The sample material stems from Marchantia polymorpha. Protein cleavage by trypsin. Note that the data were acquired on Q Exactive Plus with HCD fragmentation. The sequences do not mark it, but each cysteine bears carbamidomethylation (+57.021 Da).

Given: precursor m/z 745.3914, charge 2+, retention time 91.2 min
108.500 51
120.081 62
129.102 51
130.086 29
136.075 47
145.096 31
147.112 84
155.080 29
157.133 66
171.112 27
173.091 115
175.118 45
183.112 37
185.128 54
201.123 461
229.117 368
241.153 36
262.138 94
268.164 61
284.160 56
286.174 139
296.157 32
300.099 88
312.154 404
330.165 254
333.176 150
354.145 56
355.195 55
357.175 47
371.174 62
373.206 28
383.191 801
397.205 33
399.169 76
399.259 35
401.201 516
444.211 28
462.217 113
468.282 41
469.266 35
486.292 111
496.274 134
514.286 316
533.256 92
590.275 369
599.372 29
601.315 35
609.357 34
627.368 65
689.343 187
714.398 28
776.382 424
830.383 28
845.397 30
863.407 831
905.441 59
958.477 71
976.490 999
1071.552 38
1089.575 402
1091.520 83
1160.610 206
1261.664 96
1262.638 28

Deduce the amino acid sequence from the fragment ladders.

The precursor m/z of 745.3914 at charge 2+ translates to a neutral mass of 1488.768 Da.

Take water plus a proton (19.018) as the start and read the y series from the C-terminus:
y1 147.112: +128.094 = K
y2 262.138: +115.026 = D
y3 333.176: +71.038 = A
y4 462.217: +129.041 = E
y5 533.256: +71.039 = A
y6 590.275: +57.019 = G
y7 689.343: +99.068 = V
y8 776.382: +87.039 = S
y9 863.407: +87.025 = S
y10 976.490: +113.083 = L/I
y11 1089.575: +113.085 = L/I
y12 1160.610: +71.035 = A
y13 1261.664: +101.054 = T
Mass difference, last y ion to MH+: 228.11 = a gap, perhaps D + L/I, or E + V, or M + P

b ladder, starting at 1.007 for a proton, read from the N-terminus:
b2 229.117: +228.110 = a gap, perhaps D + L/I, or E + V, or M + P
b3 330.165: +101.048 = T
b4 401.201: +71.036 = A
b5 514.286: +113.085 = L/I
b6 627.368: +113.082 = L/I
b7 714.398: +87.030 = S

The steps fix [228.110 Da]TALLSSVGAEADK, where a mass stands for residues that they leave open. L = Leu or Ile.

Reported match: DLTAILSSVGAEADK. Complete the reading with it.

- DL: calculated 228.111, observed 228.110
Its calculated mass is 1488.767 Da, and the precursor gives 1488.768.

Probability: 0.99
Ions assigned: 129.10 is y1-H2O | 130.09 is y1-NH3 | 145.10 is internal TA-CO | 147.11 is y1 | 155.08 is internal TA-H2O | 157.13 is internal AI-CO | 173.09 is internal TA | 185.13 is internal AI | 201.12 is a2 | 229.12 is b2 | 262.14 is y2 | 268.16 is internal LTA-H2O | 286.17 is internal LTA | 312.15 is b3-H2O | 330.17 is b3 | 333.18 is y3 | 357.18 is internal VGAE | 373.21 is a4 | 383.19 is b4-H2O | 399.26 is internal LTAI | 401.20 is b4 | 444.21 is y4-H2O | 462.22 is y4 | 486.29 is a5 | 496.27 is b5-H2O | 514.29 is b5 | 533.26 is y5 | 590.28 is y6 | 599.37 is a6 | 609.36 is b6-H2O | 627.37 is b6 | 689.34 is y7 | 714.40 is b7 | 776.38 is y8 | 845.40 is y9-H2O | 863.41 is y9 | 958.48 is y10-H2O | 976.49 is y10 | 1089.58 is y11 | 1160.61 is y12 | 1261.66 is y13